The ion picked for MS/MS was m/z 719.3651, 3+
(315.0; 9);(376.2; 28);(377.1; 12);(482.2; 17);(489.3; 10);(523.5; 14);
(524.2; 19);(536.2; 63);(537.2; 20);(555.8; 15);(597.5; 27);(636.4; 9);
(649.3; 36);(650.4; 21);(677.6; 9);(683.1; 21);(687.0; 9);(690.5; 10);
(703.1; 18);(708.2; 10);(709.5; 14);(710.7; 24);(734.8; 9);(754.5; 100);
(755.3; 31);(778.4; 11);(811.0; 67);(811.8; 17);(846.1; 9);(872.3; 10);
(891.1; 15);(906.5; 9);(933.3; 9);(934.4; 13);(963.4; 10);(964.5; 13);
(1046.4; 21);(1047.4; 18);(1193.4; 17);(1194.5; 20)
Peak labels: 376.2 (y1), 536.2 (y2), 649.3 (y3), 778.4 (y4), 963.4 (y6), 482.2 (y6^2+), 555.8 (y7^2+), 933.3 (b6), 1046.4 (b7), 524.2 (b7^2+), 1193.4 (b8), 597.5 (b8^2+), 754.5 (b11^2+), 811.0 (b12^2+), 891.1 (b13^2+), 906.5 (y13^2+ or y5), 537.2 (y2 iso1)
Proposed peptides:
  [TMT6plex]-DADEC[Carbamidomethyl]LLFGQEIC[Carbamidomethyl]K[TMT6plex] - 0.99
PTMs: a TMT 6/10/11-plex tag on the N-terminus, carbamidomethylation on C5, carbamidomethylation on C13 and a TMT 6/10/11-plex tag on K14 | Chemical formula: C87[13C]8H152N20[15N]2O30S2 | Monoisotopic mass: 2155.0695 Da | Explained intensity: 60% | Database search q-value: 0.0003 | Neutral mass: 2155.073 Da | Order not fixed by the main ion series: D1-L6, G9-Q10

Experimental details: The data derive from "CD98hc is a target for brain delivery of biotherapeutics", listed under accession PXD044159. Taxon: Homo sapiens. Digestion enzyme: trypsin. Instrument: Orbitrap Fusion, CID. MS2 resolution: low (0.5 m/z tolerance).